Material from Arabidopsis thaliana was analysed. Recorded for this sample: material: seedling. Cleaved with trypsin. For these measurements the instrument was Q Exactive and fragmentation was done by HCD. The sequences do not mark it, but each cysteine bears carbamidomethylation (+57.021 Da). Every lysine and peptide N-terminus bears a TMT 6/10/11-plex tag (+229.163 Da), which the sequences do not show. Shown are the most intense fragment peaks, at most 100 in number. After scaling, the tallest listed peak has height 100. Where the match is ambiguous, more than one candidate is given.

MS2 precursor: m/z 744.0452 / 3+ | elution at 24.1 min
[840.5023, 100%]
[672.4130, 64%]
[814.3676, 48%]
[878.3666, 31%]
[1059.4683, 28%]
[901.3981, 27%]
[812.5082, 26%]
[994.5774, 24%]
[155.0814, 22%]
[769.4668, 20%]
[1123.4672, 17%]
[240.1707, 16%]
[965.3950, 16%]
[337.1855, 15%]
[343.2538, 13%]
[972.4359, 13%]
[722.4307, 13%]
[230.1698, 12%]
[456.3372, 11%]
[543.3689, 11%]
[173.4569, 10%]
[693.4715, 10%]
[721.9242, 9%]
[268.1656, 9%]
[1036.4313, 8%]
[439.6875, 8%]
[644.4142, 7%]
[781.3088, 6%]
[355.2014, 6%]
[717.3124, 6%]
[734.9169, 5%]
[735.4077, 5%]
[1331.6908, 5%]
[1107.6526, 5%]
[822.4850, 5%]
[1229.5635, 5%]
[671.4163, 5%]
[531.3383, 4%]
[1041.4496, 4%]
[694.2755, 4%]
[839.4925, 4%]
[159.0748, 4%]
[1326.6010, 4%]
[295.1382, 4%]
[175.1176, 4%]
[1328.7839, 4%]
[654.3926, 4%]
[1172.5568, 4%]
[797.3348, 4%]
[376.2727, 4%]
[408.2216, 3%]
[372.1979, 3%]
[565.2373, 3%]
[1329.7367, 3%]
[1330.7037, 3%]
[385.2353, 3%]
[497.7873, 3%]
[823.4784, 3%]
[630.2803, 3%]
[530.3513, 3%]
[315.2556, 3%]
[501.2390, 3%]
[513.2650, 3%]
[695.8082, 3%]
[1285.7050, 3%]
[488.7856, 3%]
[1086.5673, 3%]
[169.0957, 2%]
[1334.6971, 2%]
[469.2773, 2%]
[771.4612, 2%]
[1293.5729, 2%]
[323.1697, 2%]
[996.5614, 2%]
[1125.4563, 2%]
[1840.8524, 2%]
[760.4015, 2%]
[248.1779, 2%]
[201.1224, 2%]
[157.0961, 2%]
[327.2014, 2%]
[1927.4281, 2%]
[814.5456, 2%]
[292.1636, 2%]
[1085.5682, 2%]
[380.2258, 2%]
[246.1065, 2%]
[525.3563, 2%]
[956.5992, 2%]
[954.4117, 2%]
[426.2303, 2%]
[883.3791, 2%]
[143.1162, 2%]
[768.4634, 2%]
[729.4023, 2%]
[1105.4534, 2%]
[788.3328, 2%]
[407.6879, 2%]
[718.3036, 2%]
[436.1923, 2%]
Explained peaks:
| m/z | ion |
|---|---|
| 175.12 | y1 +R |
| 436.19 | y3 +NM[Oxidation] |
| 565.24 | y4 +E |
| 694.28 | y5 +E |
| 781.31 | y6 +S |
| 878.37 | y7 +P |
| 439.69 | y7^2 |
| 965.40 | y8 +S |
| 1036.43 | y9 +A |
| 1123.47 | y10 +S |
| 1293.57 | y12 +GI |
| 695.81 | y13^2 +P |
| 343.25 | b1 +L |
| 456.34 | b2 +L |
| 543.37 | b3 +S |
| 672.41 | b4 +E |
| 769.47 | b5 +P |
| 840.50 | b6 +A |
| 994.58 | b8 +PG |
| 1107.65 | b9 +I |
| 372.20 | y3-64 |
| 501.24 | y4-64 |
| 630.28 | y5-64 |
| 717.31 | y6-64 |
| 814.37 | y7-64 |
| 407.69 | y7-64^2 |
| 901.40 | y8-64 |
| 972.44 | y9-64 |
| 1059.47 | y10-64 |
| 1105.45 | y10-18 |
| 1172.56 | y11-64 |
| 525.36 | b3-18 |
| 654.39 | b4-18 |
| 822.49 | b6-18 |
| 315.26 | a1 |
| 644.41 | a4 |
| 812.51 | a6 |
| 155.08 | PG internal |
| 159.07 | SA internal |
| 169.10 | PA internal |
| 201.12 | LS internal |
| 246.11 | SAS internal |
| 268.17 | PGI internal |
| 323.17 | PAPG internal |
| 426.23 | PGISA internal |
| 513.27 | PGISAS internal |
| 230.17 | intact tag |
Proposed sequence: LLSEPAPGISASPSEENM[Oxidation]R
Confidence: 99%
Molecular formula: C91[13C]4H157N24[15N]O34S
Calculated monoisotopic mass: 2229.1150 Da
Share of listed intensity explained: 74%
Bonds covered: 17 of 18
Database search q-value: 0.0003
Species: Arabidopsis thaliana
Observed mass: 2229.114 Da
Order not shown by the fragments: N17-M18